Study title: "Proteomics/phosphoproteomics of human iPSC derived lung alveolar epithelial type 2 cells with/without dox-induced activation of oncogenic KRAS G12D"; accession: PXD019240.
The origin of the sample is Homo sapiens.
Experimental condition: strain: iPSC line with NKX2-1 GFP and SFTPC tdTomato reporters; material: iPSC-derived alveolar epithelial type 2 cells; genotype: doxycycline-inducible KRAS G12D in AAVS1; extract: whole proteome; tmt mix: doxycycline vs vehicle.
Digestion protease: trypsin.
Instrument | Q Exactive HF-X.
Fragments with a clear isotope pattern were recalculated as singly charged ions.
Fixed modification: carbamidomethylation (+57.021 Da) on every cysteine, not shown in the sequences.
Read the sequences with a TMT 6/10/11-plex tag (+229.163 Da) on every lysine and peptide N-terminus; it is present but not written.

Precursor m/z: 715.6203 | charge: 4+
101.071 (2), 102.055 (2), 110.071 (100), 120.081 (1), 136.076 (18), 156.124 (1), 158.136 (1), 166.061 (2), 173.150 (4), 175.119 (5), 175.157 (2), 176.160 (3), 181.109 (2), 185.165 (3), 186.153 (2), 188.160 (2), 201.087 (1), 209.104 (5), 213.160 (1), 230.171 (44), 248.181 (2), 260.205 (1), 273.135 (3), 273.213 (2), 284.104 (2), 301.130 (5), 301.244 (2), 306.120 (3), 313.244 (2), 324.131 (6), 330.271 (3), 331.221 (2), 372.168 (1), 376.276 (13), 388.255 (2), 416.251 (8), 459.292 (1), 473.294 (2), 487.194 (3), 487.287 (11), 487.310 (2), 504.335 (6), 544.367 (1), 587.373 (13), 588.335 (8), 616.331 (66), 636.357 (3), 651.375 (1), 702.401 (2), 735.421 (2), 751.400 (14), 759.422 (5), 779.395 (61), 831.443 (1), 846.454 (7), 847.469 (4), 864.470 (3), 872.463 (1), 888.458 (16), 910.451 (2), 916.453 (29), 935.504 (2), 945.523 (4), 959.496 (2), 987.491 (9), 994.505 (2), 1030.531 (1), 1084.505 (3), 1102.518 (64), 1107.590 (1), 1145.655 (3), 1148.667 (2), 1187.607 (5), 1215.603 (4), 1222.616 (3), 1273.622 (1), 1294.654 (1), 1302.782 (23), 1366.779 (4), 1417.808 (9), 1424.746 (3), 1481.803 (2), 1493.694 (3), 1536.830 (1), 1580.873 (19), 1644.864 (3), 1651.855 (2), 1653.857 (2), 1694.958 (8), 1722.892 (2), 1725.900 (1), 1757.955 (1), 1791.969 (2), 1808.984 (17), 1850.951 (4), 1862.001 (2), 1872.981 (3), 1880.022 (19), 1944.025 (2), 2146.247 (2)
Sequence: WAEYHADIYDKVSGDM[+15.9949]QK
Estimated probability: 99%
Modified residues: oxidation on M16
Elemental formula: C120[13C]12H198N27[15N]3O38S
Cleavages seen: 15 of 17
Order taken from the database: S13-D15
Peak labels: y1 = 376.276, y2 = 504.335, y3 = 651.375, y6 = 910.451, y8 = 1366.779, y9 = 1481.803, y10 = 1644.864, y11 = 1757.955, y12 = 1872.981, y13 = 1944.025, y17^2+ = 1222.616, b1 = 416.251, b2 = 487.287, b3 = 616.331, b4 = 779.395, b5 = 916.453, b6 = 987.491, b7 = 1102.518, b8 = 1215.603, b10 = 1493.694, b11 = 1850.951, y2-NH3 = 487.310, y3-CH4SO = 587.373, y4-CH4SO = 702.401, y5-CH4SO = 759.422, y6-CH4SO = 846.454, y7-CH4SO = 945.523, y8-CH4SO = 1302.782, y9-CH4SO = 1417.808, y10-CH4SO = 1580.873, y12-CH4SO = 1808.984, y13-CH4SO = 1880.022, b7-H2O = 1084.505, a1 = 388.255, a2 = 459.292, a3 = 588.335, a4 = 751.400, a5 = 888.458, a6 = 959.496, a8 = 1187.607, HA-CO internal = 181.109, AE internal = 201.087, HA internal = 209.104, YH-CO internal = 273.135, YH internal = 301.130, HAD internal = 324.131, YHA internal = 372.168, DK internal = 473.294, YHAD internal = 487.194, KVS internal = 544.367, YDK internal = 636.357, YDKV internal = 735.421, Q immonium = 101.071, E immonium = 102.055, H immonium = 110.071, Y immonium = 136.076, tag ion = 230.171